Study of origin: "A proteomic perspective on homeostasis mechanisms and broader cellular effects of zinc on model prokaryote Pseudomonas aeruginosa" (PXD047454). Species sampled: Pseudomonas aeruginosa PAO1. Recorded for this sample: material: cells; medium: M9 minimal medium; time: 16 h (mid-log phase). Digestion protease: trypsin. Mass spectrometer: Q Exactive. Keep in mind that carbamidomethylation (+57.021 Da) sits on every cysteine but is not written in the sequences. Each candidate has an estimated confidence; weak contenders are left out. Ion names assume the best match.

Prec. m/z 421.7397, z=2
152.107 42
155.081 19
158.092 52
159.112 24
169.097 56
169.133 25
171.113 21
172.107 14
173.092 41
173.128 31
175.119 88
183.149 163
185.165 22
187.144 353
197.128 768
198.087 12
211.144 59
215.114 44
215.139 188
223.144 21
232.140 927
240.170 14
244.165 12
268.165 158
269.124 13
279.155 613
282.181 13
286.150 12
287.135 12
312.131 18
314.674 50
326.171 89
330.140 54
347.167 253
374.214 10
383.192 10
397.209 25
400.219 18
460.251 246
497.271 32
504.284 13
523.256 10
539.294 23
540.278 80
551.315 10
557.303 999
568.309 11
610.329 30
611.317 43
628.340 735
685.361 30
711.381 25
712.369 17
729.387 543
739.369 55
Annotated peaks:
int(TA-H2O): 155.081
y1-NH3+: 158.092
int(AP): 169.097
int(TA): 173.092
y1+: 175.119
int(PI-CO): 183.149
a2+: 187.144
b2-H2O+: 197.128
int(PI): 211.144
y2-NH3+: 215.114
b2+: 215.139
y2+: 232.140
b3-H2O+: 268.165
y5++: 279.155
int(API): 282.181
y6++: 314.674
int(PID): 326.171
y3-NH3+: 330.140
y3+: 347.167
int(PIDG): 383.192
int(APID): 397.209
y4+: 460.251
y5-H2O+: 539.294
y5-NH3+: 540.278
y5+: 557.303
y6-H2O+: 610.329
y6-NH3+: 611.317
y6+: 628.340
y7-H2O+: 711.381
y7+: 729.387
Matches:
1) ITAPIDGR - 0.99
Chemical formula: C36H63N11O12
Calculated mass: 841.4658 Da
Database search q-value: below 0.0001
Protein: Resistance-Nodulation-Cell Division (RND) multidrug efflux membrane fusion protein MexE (mexE, Q9I0Y9)
Location: 175-182
Organism: Pseudomonas aeruginosa
Precursor neutral mass: 841.465 Da
Order not fixed by the main ion series: none